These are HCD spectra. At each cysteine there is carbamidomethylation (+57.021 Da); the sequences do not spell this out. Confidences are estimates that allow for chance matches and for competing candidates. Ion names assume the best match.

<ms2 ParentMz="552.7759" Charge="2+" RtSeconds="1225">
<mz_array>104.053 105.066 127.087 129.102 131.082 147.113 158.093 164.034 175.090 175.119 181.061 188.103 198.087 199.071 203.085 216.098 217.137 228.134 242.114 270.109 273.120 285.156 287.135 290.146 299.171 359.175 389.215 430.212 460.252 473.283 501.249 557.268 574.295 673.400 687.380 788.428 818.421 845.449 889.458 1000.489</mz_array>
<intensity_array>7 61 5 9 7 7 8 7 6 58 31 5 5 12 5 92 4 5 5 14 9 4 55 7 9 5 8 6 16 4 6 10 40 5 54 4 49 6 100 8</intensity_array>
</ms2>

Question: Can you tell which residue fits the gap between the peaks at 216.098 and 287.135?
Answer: The residue matching the gap of 71.037 is alanine (A), residue mass 71.037.

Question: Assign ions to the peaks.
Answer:
y1	175.119
y2	290.146
y3	389.215
y4	460.252
y5	574.295
y6	687.380
y7	818.421
y8	889.458
b2	216.098
b3	287.135
y1-NH3	158.093
y2-NH3	273.120
y5-NH3	557.268
y9-NH3	1000.489
b2-H2O	198.087
b2-NH3	199.071
b3-NH3	270.109
a2	188.103
int(AM-CO)	175.090
int(AM)	203.085
int(LN)	228.134
int(NAV)	285.156
int(LNA)	299.171
int(MLN)	359.175
int(AMLN)	430.212
imm(M)	104.053

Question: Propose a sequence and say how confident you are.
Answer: SQAMLNAVDR
P(correct): 0.99

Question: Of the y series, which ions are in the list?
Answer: y1, y2, y3, y4, y5, y6, y7 and y8.

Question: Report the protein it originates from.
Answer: Proteasome subunit beta type-3 (PSMB3, P49720), residues 168 to 177.